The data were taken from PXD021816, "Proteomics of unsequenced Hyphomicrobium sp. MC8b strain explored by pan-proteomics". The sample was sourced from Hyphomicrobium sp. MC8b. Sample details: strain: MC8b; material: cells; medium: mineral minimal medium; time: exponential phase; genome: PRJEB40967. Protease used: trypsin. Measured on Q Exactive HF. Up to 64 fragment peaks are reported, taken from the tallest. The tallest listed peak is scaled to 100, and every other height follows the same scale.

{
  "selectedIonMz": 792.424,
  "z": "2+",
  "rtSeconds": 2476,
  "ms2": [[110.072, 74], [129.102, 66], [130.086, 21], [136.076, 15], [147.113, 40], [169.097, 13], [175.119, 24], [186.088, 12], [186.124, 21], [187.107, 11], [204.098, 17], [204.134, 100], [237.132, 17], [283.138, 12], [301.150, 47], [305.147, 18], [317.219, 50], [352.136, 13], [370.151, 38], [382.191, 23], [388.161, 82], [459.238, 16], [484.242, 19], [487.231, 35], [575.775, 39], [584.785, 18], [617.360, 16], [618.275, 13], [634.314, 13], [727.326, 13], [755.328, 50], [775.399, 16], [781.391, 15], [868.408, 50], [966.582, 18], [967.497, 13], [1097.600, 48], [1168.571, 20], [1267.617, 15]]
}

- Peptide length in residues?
  14 amino acid residues.

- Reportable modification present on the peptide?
  No reportable modification.

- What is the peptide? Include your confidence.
  YSHVMHIVSNVIGK
Probability: 99%

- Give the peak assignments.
  y2 204.13, b3 388.16, immonium H 110.07, y1-18 129.10, b6 755.33, y3 317.22, b7 868.41, y10 1097.60, int(VSN) 301.15, y1 147.11, b10-18^2+ 575.78, b3-18 370.15, b4 487.23, int(MHI) 382.19, y1-17 130.09, y2-18 186.12, b10 1168.57, b8^2+ 484.24, y9 966.58, b10^2+ 584.79, a4 459.24, y6 617.36, b11 1267.62, immonium Y 136.08, b8 967.50, b5 618.28, b11^2+ 634.31, int(VSN-18) 283.14, y2-17 187.11

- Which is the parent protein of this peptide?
  Anthranilate synthase component 1 (trpE, A0A1I7NWA3, Hyphomicrobium facile), residues 403 to 416.

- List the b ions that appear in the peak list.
  b3, b4, b5, b6, b7, b8, b10 and b11.

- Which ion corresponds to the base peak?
  The ion observed at m/z 204.134 is y2. It represents the last 2 residues (GK), charge 1+.